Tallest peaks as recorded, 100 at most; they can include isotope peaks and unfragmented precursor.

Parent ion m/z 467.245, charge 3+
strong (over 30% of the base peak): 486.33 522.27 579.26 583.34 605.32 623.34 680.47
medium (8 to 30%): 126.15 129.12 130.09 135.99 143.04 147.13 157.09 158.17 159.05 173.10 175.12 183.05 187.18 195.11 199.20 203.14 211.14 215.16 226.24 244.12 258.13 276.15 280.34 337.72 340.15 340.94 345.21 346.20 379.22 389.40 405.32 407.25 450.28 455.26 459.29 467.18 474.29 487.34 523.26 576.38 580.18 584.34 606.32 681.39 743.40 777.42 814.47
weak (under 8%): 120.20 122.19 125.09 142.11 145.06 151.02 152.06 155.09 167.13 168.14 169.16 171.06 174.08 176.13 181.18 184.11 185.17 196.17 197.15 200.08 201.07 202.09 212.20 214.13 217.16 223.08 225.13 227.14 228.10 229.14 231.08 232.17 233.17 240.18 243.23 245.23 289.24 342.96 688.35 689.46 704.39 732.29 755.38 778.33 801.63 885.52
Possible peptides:
1. RSYDTPPPPIEK, 0.99
Modified residues: none | Monoisotopic mass: 1398.7143 Da | Share of listed intensity explained: 52% | Cleavages seen: 9 of 11 | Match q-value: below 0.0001 | Source protein: 2,3-bisphosphoglycerate-dependent phosphoglycerate mutase (gpmA, A0QR00) | Location: 115-126 | Organism: Mycolicibacterium smegmatis
Peak annotations:
  147.13 y1
  276.15 y2
  486.33 y4
  583.34 y5
  680.47 y6
  340.94 y6²⁺
  777.42 y7
  579.26 y10²⁺
  244.12 b2
  407.25 b3
  522.27 b4
  623.34 b5
  605.32 b5-H2O
  379.22 a3
  129.12 a1 or y1-H2O
  389.40 y7²⁺ or y3
  135.99 Y immonium
  487.34 y4 iso1
  523.26 b4 iso1
  584.34 y5 iso1
  681.39 y6 iso1
  778.33 y7 iso1

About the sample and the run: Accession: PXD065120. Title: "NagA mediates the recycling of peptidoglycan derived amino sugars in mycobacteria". Sample source (organism): Mycolicibacterium smegmatis. Experimental condition: material: whole cells; medium: Middlebrook 7H9; time: mid-exponential phase (OD600 0.8); genotype: nagA deletion mutant. The peptides come from proteins digested with trypsin. Mass spectrometer used: Orbitrap Fusion. Fragment masses are of low resolution, good to about 0.5 m/z.